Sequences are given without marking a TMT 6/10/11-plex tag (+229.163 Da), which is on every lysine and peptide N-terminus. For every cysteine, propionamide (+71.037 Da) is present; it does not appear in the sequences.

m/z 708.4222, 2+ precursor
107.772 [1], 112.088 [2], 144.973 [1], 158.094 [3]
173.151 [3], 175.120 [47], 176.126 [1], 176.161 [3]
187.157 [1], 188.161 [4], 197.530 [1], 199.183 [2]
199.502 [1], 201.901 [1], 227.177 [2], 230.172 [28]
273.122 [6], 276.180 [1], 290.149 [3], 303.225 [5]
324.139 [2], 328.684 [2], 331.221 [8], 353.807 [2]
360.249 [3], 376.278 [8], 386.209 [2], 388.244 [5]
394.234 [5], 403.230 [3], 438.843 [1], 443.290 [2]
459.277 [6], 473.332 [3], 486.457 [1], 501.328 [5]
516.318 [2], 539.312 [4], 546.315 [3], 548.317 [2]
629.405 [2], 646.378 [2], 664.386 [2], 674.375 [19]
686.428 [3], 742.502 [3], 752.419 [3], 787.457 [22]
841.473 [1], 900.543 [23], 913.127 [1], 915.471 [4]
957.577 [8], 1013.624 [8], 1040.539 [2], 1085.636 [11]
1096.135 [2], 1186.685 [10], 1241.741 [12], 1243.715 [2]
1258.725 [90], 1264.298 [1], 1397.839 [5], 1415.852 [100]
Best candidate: TQSQLLIIDR, 0.99
Modified residues: only the fixed ones; Formula: C59[13C]4H111N16[15N]O19; Error: -3.4 ppm; Bond coverage: 9 of 9; Precursor neutral mass: 1414.830 Da
Peaks accounted for: 112.088 imm R-NH3, 158.094 y1-NH3, 175.120 y1, 176.126 y1 isotope, 230.172 intact tag, 273.122 y2-NH3, 290.149 y2, 303.225 a1, 331.221 b1, 386.209 y3-NH3, 403.230 y3, 459.277 b2, 516.318 y4, 546.315 b3, 629.405 y5, 646.378 a4, 674.375 b4, 742.502 y6, 787.457 b5, 900.543 b6, 957.577 y8, 1013.624 b7, 1085.636 y9, 1241.741 b9, 1415.852 precursor

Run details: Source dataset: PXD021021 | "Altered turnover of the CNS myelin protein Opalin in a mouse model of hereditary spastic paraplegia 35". Material from Mus musculus was analysed. Myelin purified from brain by sucrose gradient; acetone precipitation, DTT reduction, acrylamide alkylation, trypsin digestion, TMTsixplex labelling, OFFGEL fractionation (12 fractions), StageTip desalting; Easy-nLC C18 60 min gradient, Orbitrap Velos HCD top10. Recorded for this sample: material: brain myelin; mixed conditions: wild type and FA2H knockout at 6, 13 and 17 months. The digest was prepared with trypsin. The instrument in this experiment was LTQ Orbitrap Velos. The software merged each recognised isotope cluster into one peak at charge 1.